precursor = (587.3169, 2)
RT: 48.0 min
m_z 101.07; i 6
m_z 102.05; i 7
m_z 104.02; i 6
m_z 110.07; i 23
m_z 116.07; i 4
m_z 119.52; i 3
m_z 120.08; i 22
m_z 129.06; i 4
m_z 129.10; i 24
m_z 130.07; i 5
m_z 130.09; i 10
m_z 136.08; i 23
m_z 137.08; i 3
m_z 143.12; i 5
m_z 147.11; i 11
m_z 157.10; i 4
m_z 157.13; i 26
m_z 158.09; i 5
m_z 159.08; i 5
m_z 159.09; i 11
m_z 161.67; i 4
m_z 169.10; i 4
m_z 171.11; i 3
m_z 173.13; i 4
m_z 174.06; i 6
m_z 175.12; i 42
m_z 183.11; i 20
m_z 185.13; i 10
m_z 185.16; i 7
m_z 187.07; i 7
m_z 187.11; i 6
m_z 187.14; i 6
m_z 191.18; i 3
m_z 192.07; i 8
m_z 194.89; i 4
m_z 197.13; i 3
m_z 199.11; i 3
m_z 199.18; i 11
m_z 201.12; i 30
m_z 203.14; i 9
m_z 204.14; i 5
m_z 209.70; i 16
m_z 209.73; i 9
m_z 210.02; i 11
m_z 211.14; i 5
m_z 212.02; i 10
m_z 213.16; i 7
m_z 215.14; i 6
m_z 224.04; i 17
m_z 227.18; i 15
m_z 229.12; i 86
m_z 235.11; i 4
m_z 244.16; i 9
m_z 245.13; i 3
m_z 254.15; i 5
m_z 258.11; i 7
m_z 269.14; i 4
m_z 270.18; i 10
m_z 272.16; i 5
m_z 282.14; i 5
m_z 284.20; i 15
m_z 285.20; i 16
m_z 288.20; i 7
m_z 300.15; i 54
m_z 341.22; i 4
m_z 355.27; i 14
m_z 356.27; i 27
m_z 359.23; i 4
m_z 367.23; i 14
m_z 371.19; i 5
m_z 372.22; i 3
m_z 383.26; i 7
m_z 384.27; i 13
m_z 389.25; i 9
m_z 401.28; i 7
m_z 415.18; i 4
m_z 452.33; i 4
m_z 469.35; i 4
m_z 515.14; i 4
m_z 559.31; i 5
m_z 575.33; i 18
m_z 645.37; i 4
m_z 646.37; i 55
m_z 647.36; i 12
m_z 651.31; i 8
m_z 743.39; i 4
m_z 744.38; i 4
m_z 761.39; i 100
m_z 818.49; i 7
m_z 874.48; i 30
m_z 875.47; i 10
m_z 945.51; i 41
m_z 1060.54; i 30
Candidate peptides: {"LDALDAWTIR": "50%", "LDAIDAWTIR": "50%"}
I/L variants: identical fragment masses.
Observed mass: 1172.619 Da
Annotated peaks (first sequence): {"157.13": "internal-AL-CO", "158.09": "y1-NH3", "159.08": "internal-DA-CO", "159.09": "Imm-W", "175.12": "y1", "185.13": "internal-AL", "187.07": "internal-DA", "187.14": "internal-TI-CO", "197.13": "internal-TI-H2O", "201.12": "a2", "215.14": "internal-TI", "229.12": "b2", "272.16": "a3", "282.14": "b3-H2O", "288.20": "y2", "300.15": "b3", "371.19": "internal-ALDA", "372.22": "y3-NH3", "389.25": "y3", "575.33": "y4", "646.37": "y5", "743.39": "y6-H2O", "761.39": "y6", "874.48": "y7", "945.51": "y8", "1060.54": "y9"}

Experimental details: The peptides result from digestion with trypsin. Data acquired on Q Exactive HF.